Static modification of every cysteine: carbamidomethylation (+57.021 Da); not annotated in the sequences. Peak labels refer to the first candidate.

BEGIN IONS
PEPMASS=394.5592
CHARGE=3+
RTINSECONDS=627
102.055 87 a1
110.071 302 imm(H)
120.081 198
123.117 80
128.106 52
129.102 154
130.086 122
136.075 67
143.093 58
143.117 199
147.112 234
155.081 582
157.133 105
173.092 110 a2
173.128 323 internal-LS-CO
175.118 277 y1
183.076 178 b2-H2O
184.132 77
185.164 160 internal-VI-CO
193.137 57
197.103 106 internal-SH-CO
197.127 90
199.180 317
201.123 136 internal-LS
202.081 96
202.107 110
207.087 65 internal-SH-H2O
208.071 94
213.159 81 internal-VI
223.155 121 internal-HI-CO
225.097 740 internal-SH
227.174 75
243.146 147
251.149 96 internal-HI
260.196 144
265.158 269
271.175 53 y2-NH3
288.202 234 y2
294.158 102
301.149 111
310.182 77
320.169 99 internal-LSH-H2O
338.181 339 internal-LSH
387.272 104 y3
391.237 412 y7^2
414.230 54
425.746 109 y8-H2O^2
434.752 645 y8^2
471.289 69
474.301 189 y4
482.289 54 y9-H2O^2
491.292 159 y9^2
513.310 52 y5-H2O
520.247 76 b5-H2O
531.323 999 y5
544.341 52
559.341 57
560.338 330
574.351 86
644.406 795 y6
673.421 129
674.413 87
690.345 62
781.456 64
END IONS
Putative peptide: EALSHIGSVIR, 99%
Modifications: none
Precursor error: -0.5 ppm
Intensity explained: 61%
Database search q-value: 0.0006
Source protein: eIF-2-alpha kinase activator GCN1 (gcn1, Q54WR2)
Protein positions: 1559-1569
Species: Dictyostelium discoideum
Neutral mass: 1180.656 Da
Order not fixed by the main ion series: E1-A2

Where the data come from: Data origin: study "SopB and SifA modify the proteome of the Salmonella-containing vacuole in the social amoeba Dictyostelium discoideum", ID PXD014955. Species in the dataset: Dictyostelium discoideum and Salmonella enterica subsp. enterica serovar Typhimurium str. 14028S. Conditions of this sample: fraction: gel slice 2. The digestion used trypsin. Spectra were acquired by HCD fragmentation; the instrument was Q Exactive.